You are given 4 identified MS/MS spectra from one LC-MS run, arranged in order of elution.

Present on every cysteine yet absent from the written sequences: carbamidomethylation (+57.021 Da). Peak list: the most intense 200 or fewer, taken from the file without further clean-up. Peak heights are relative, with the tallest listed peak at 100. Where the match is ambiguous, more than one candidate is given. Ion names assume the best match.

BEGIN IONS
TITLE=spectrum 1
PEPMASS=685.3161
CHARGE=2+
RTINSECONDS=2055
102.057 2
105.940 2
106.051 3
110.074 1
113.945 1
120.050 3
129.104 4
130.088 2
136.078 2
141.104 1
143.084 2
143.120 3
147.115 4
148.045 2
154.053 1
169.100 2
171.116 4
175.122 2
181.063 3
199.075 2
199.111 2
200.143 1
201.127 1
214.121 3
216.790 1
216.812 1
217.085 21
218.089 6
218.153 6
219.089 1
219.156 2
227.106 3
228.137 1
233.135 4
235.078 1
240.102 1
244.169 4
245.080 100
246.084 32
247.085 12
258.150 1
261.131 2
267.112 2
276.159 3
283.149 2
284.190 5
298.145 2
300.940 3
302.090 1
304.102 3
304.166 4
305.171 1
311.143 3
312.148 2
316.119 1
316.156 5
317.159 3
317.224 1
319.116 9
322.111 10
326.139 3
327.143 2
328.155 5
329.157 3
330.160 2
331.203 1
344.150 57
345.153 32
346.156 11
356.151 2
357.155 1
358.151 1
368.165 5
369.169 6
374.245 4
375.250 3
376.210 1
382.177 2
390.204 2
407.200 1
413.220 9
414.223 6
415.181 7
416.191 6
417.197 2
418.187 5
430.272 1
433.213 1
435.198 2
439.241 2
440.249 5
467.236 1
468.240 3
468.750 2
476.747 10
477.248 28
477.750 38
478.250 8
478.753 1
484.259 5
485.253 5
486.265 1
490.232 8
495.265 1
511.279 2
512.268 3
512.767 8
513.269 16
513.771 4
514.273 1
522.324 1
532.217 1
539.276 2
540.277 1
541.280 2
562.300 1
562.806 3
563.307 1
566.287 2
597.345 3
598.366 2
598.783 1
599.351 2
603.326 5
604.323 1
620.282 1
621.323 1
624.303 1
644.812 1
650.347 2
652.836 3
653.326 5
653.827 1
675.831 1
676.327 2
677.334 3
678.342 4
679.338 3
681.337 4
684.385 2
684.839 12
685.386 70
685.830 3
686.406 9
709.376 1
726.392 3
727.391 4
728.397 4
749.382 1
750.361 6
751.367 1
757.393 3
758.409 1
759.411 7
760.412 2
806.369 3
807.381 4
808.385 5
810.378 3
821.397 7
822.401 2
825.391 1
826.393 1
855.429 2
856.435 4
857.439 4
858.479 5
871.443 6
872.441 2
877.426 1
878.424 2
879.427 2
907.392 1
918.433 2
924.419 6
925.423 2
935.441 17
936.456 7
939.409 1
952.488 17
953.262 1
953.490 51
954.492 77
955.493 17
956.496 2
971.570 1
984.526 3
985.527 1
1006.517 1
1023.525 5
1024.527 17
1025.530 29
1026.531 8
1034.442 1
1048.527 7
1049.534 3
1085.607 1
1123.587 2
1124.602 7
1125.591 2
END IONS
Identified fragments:
y1 +R 175.12
y2 +E 304.17
y3 +E 433.21
y4 +G 490.23
y6 +M[Oxidation]L 750.36
y7 +A 821.40
y8 +N 935.44
y9 +I 1048.53
b3 +SSM[Oxidation] 322.11
b4 +I 435.20
b6 +NA 620.28
y7-CH4SO 757.39
y8-CH4SO 871.44
y9-CH4SO 984.53
b3-H2O 304.10
b5-NH3 532.22
a4 407.20
E immonium 102.06
y2 iso1 305.17
y6 iso1 751.37
y7 iso1 822.40
y8-CH4SO iso1 872.44
y9-CH4SO iso1 985.53
y9 iso1 1049.53
Assignment: SSM[Oxidation]INAM[Oxidation]LGEER [90%]
Chemical formula: C53H92N16O22S2
Error: +11.9 ppm
Share of listed intensity explained: 8%
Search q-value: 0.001
From protein: GTPase Der (der, A0A1D2JX04)
Order taken from the database: S1-M3, M7-L8
Probably mixed in: DEVAPEELAHEK, charge 2, m/z 683.84; its peaks: y1 147.12, b2 245.08, y2 276.16, b3 344.15, y3 413.22, y4 484.26, y5 597.35, y6 726.39, y7 855.43, y8 952.49, y9 1023.53

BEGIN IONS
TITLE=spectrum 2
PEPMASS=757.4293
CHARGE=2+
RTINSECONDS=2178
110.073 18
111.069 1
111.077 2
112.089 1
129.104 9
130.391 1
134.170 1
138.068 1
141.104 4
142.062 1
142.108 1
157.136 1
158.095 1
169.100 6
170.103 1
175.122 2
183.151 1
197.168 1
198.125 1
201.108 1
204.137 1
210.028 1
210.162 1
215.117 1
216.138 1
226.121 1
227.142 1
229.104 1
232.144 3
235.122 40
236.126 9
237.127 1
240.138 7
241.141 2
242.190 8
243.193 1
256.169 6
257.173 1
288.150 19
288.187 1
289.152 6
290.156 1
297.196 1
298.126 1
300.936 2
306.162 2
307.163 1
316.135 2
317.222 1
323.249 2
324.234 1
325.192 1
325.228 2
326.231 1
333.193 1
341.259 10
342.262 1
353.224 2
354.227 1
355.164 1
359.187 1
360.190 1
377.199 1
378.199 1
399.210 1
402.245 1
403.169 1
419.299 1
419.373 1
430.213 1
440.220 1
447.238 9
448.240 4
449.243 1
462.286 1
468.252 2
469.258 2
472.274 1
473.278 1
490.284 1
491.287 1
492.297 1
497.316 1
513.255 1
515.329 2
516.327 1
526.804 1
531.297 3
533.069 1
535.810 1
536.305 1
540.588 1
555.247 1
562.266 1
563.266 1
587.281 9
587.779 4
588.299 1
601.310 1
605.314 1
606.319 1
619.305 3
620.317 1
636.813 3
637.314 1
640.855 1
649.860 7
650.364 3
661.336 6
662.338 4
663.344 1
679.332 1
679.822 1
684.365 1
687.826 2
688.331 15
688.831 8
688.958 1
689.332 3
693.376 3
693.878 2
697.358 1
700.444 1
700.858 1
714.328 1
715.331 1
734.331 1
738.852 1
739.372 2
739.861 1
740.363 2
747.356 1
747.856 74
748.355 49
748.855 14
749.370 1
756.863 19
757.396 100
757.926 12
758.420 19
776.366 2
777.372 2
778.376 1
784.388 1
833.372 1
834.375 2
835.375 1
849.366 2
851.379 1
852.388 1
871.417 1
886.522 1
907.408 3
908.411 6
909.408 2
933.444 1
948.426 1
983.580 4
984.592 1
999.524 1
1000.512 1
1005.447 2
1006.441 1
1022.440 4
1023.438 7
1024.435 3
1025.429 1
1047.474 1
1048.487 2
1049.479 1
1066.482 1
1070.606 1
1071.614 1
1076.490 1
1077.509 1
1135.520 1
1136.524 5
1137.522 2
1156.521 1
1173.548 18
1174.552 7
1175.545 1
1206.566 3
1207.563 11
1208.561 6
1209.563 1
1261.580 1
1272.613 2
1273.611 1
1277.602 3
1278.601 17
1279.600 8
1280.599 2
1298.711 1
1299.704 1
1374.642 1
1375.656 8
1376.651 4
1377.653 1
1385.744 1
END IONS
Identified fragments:
y2 +GK 204.14
y3 +L 317.22
y5 +PT 515.33
y7 +GK 700.44
y8 +W 886.52
y9 +P 983.58
y9(2+) 492.30
y10 +S 1070.61
y10(2+) 535.81
y12 +PM 1298.71
y12(2+) 649.86
y13 +S 1385.74
y13(2+) 693.38
b2 +KS 216.14
b8 871.42
b9 +K 999.52
b13(2+) 684.37
y1-H2O 129.10
y5-H2O 497.32
y10-H2O(2+) 526.80
y12-H2O(2+) 640.86
b2-H2O 198.13
b5-H2O 513.26
y12(2+) iso1 650.36
y13(2+) iso1 693.88
y9 iso1 984.59
y10 iso1 1071.61
y12 iso1 1299.70
Assignment: KSPMSPWGKPTLGK [90%]
Chemical formula: C69H112N18O18S
Error: +21.0 ppm
Share of listed intensity explained: 6%
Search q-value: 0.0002
From protein: Large ribosomal subunit protein uL2 (rplB, A0A1D2JV97)
Order taken from the database: P3-M4, P10-T11
Probably mixed in: HPAALDMDVDNTGR, charge 2, m/z 756.36; its peaks: y1 175.12, y2 232.14, b2 235.12, b3 306.16, y3 333.19, b4 377.20, y4 447.24, b5 490.28, y5 562.27, b6 605.31, y6 661.34, y7 776.37, b8 851.38, y8 907.41, y9 1022.44, y10 1135.52, y11 1206.57, y12 1277.60, y13 1374.64

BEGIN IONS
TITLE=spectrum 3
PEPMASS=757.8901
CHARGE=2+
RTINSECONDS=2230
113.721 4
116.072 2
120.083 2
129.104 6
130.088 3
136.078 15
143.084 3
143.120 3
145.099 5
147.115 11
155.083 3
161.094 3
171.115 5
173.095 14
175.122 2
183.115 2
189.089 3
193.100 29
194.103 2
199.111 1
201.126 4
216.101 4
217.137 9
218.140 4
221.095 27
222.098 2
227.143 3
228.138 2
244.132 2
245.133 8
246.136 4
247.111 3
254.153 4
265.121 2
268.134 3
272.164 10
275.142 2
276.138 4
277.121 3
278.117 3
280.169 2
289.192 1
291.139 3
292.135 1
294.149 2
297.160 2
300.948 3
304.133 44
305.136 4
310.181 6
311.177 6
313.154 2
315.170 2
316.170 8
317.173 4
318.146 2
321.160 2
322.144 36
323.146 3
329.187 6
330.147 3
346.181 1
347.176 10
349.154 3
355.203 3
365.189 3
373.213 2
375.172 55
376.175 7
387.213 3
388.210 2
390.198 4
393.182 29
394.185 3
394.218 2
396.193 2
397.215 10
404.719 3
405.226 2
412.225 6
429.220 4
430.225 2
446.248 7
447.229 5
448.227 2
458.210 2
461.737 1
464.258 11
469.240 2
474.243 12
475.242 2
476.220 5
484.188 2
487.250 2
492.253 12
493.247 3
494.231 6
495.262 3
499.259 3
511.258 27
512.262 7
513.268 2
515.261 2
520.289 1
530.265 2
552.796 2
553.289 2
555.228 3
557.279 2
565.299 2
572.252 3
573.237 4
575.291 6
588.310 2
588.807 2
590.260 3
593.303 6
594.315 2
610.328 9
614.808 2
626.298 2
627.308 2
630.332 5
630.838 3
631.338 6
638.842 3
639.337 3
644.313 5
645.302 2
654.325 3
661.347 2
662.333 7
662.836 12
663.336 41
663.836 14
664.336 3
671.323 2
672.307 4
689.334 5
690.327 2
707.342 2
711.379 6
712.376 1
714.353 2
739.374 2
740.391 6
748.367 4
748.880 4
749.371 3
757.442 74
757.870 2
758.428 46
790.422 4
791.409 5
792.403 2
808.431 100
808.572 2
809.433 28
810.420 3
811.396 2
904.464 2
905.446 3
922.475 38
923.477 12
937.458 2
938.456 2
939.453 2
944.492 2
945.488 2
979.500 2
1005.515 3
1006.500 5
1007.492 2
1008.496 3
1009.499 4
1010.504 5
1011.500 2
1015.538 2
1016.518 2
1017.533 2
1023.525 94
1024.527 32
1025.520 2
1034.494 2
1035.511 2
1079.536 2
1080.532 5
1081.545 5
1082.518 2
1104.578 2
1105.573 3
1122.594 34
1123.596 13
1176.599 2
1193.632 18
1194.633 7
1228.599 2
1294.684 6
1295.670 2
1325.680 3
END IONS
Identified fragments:
y1 +K 147.12
y2 +Y 310.18
y3 +S 397.22
y4 +N 511.26
y5 +V 610.33
y6 +T 711.38
y7 +P 808.43
y7(2+) 404.72
y8 +N 922.48
y8(2+) 461.74
y9 +T 1023.53
y10 +V 1122.59
y11 +A 1193.63
y12 +T 1294.68
b2 +GY 221.10
b3 +T 322.14
b4 +A 393.18
b5 +V 492.25
b6 +T 593.30
b7 +N 707.34
b9 +PT 905.45
y1-H2O 129.10
y1-NH3 130.09
y4-H2O 493.25
y4-NH3 494.23
y7-H2O 790.42
y7-NH3 791.41
y8-H2O 904.46
y9-H2O 1005.52
y9-NH3 1006.50
y10-H2O 1104.58
y10-NH3 1105.57
y10-H2O(2+) 552.80
y10-NH3(2+) 553.29
y11-NH3 1176.60
y11-H2O(2+) 588.31
y11-NH3(2+) 588.81
y12-H2O(2+) 638.84
b3-H2O 304.13
b4-H2O 375.17
b5-H2O 474.24
b6-H2O 575.29
b7-H2O 689.33
a2 193.10
a3 294.15
a4 365.19
a5 464.26
prec-H2O(2+) 748.88
int AV-CO 143.12
int TA-CO 145.10
int TA-H2O 155.08
int AV 171.12
int TA 173.10
int VT-H2O 183.12
int PT 199.11
int VT 201.13
int TN 216.10
int YT-H2O 247.11
int TAV-H2O 254.15
int YT 265.12
int TAV 272.16
int VTN-H2O 297.16
int TNP 313.15
int VTN 315.17
int TAVT 373.21
int VTNP 412.23
int PTVNS 499.26
Y immonium 136.08
a2 iso1 194.10
b2 iso1 222.10
b3-H2O iso1 305.14
b3 iso1 323.15
b4-H2O iso1 376.18
b4 iso1 394.19
b5-H2O iso1 475.24
y4 iso1 512.26
y4 iso2 513.27
y7 iso1 809.43
y8 iso1 923.48
y9 iso1 1024.53
y10 iso1 1123.60
y11 iso1 1194.63
Assignment: GYTAVTNPTVNSYK [99%]
Chemical formula: C67H103N17O23
Error: +16.1 ppm
Share of listed intensity explained: 64%
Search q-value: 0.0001
From protein: Glutamine synthetase (glnA, A0A1D2LWE1)
Order taken from the database: G1-Y2

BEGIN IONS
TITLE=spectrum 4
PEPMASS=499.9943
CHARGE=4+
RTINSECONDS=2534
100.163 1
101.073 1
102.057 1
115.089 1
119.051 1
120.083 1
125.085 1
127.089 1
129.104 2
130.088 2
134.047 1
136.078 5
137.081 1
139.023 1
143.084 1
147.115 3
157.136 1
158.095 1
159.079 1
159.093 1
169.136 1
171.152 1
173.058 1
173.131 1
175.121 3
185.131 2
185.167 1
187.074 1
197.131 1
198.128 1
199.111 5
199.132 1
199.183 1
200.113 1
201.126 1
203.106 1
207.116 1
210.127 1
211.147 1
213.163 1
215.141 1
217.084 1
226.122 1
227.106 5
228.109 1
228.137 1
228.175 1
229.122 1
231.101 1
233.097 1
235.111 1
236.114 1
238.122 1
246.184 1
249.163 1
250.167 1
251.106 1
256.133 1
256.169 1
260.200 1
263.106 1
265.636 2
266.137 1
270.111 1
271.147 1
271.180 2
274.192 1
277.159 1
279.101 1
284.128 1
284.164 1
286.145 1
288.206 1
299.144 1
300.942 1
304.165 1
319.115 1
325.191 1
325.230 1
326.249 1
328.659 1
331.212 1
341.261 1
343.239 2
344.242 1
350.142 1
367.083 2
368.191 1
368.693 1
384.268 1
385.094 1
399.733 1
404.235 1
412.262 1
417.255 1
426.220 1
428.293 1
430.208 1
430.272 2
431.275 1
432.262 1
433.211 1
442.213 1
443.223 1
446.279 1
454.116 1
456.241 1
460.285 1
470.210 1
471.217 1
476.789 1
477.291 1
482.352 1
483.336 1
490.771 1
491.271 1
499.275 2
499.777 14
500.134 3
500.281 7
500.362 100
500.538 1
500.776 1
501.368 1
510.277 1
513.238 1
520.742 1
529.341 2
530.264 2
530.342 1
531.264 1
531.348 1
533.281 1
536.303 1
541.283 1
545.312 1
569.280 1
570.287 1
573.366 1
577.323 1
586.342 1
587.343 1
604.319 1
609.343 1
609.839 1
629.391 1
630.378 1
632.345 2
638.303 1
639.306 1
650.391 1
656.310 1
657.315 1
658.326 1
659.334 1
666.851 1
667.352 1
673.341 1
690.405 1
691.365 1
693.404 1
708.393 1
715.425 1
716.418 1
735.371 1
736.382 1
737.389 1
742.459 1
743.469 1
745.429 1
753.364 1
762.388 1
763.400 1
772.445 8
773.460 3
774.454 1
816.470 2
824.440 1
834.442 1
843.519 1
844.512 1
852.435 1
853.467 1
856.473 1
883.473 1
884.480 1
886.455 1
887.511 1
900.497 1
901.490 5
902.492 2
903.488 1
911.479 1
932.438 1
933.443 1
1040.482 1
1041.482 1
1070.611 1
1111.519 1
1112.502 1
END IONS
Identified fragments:
y1 +R 175.12
y2 +E 304.17
y3 +E 433.21
y4 +P 530.26
y4(2+) 265.64
y6 +GA 658.33
b4 404.24
b5 +E 533.28
b6 +A 604.32
b8 +SA 762.39
b10 +YD 1040.48
b10(2+) 520.74
b11 +A 1111.52
y1-NH3 158.10
y4-NH3 513.24
b7-H2O 673.34
E immonium 102.06
F immonium 120.08
Y immonium 136.08
Y immonium iso1 137.08
y4(2+) iso1 266.14
y4 iso1 531.26
y6 iso1 659.33
b10 iso1 1041.48
Assignment: KGFAEASAYDAIDGAPEER [99%]
Chemical formula: C86H129N23O32
Error: +15.3 ppm
Share of listed intensity explained: 8%
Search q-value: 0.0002
From protein: Elongation factor Tu (tuf, A0A1D2KGU1)
Order taken from the database: K1-A4, S7-A8, Y9-D10, I12-D13, G14-A15
Probably mixed in: IAALSGVDVR, charge 2, m/z 500.80; its peaks: b2 185.13, b3 256.17, y2 274.19, y5 545.31, y6 632.35, y7 745.43, y8 816.47, y9 887.51

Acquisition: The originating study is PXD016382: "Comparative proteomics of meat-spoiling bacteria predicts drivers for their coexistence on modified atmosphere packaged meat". Recorded for this sample: material: bacterial cells; medium: meat simulation medium; time: exponential growth phase. The proteins underwent trypsin digestion. Instrument: Q Exactive HF-X (fragmentation by HCD).